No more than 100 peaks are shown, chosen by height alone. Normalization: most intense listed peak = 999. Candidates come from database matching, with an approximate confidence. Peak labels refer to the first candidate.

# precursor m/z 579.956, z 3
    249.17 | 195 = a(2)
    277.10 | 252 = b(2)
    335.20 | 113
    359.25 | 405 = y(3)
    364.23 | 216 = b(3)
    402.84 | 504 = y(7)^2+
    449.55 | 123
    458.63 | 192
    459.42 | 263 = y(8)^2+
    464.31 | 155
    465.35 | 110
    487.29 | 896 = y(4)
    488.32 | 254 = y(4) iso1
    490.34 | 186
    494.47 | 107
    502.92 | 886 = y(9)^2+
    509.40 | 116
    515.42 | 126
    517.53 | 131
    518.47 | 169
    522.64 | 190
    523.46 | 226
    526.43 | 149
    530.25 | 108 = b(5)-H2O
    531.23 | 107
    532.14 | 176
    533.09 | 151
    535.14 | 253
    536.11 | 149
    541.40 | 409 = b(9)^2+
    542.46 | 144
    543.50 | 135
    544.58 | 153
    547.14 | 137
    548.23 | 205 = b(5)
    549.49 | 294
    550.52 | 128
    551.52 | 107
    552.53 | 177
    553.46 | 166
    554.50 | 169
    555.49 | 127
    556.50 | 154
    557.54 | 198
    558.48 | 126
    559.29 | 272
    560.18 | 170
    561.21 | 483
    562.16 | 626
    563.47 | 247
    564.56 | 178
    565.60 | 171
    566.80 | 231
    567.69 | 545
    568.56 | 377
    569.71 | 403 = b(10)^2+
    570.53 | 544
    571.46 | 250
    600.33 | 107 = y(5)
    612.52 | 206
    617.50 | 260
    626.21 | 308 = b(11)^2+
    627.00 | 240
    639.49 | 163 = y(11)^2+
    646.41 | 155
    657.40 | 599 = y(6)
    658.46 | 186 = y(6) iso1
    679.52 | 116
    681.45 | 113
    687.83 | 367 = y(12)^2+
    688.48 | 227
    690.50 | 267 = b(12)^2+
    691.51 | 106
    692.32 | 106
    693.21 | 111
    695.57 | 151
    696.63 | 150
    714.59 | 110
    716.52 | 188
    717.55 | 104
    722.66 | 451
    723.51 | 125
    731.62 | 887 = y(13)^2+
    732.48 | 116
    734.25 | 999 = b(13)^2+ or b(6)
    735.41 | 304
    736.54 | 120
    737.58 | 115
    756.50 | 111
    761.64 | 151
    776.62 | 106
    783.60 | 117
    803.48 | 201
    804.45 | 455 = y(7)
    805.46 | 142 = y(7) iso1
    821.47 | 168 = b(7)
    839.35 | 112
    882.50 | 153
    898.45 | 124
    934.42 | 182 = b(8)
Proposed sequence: YLSPSWSIM(+15.99)GIQSPR 99%
Mods: oxidation on M9
Elemental formula: C78H120N20O23S
Theoretical neutral mass: 1736.8556 Da
Explained intensity: 41%

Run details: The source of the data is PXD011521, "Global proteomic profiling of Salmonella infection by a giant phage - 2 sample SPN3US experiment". Protein cleavage by trypsin. For these measurements the instrument was LTQ Orbitrap Velos. Fragment masses are of low resolution, good to about 0.5 m/z.